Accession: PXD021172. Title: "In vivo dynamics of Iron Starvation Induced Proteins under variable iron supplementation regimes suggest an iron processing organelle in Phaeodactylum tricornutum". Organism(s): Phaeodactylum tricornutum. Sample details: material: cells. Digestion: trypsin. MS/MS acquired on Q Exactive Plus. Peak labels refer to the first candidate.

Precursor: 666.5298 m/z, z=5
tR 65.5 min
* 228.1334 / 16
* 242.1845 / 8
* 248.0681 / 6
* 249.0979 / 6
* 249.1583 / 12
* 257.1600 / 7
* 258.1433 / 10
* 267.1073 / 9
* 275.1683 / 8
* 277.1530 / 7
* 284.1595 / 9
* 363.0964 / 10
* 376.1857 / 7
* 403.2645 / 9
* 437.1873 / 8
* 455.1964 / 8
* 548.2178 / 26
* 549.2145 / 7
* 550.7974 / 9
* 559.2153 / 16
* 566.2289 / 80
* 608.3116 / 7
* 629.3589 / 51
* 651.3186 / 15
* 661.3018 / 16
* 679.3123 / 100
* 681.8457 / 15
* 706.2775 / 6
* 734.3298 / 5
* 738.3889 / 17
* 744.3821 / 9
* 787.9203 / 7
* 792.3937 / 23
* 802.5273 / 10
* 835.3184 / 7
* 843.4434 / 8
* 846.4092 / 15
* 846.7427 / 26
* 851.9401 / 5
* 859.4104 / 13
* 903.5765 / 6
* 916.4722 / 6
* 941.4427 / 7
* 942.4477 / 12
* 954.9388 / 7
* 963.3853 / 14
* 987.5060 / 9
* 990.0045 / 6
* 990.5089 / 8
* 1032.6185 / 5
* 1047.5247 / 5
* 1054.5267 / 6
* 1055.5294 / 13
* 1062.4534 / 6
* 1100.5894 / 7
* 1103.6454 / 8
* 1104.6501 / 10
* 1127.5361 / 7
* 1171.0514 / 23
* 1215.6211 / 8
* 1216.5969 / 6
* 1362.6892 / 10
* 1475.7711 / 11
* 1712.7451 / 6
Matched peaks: [(275.17, "y2"), (403.26, "y3"), (629.36, "y5"), (744.38, "y6"), (859.41, "y7"), (987.51, "y8"), (1100.59, "y9"), (550.80, "y9++"), (1215.62, "y10"), (608.31, "y10++"), (1362.69, "y11"), (681.85, "y11++"), (1475.77, "y12"), (738.39, "y12++"), (787.92, "y13++"), (916.47, "y15++"), (990.00, "y16++"), (1047.52, "y17++"), (1127.54, "y18++"), (1171.05, "y19++"), (846.41, "y21+++"), (267.11, "b2"), (566.23, "b6"), (679.31, "b7"), (792.39, "b8"), (257.16, "y2-H2O"), (258.14, "y2-NH3"), (843.44, "y14-NH3++"), (249.10, "b2-H2O"), (548.22, "b6-H2O"), (661.30, "b7-H2O"), (651.32, "a7"), (228.13, "internal QV"), (242.18, "internal LK"), (248.07, "internal SC(cam)"), (284.16, "internal PVS"), (363.10, "internal SC(cam)D"), (376.19, "internal LFD"), (559.22, "internal PVSC(cam)D"), (846.74, "y21+++ isotope"), (990.51, "y16++ isotope")]
What it could be:
1. EHGGGQILPVSC(cam)DFEQVLFDLKDDPEKQK: 0.99
Elemental formula: C146H226N38O49S
Calculated monoisotopic mass: 3327.6082 Da
Precursor mass error: +1.3 ppm
Share of listed intensity explained: 78%
Bonds covered: 20 of 28
Source protein: Obg-like ATPase homolog (PHATRDRAFT_23371, B7GBB5)
Protein positions: 265-293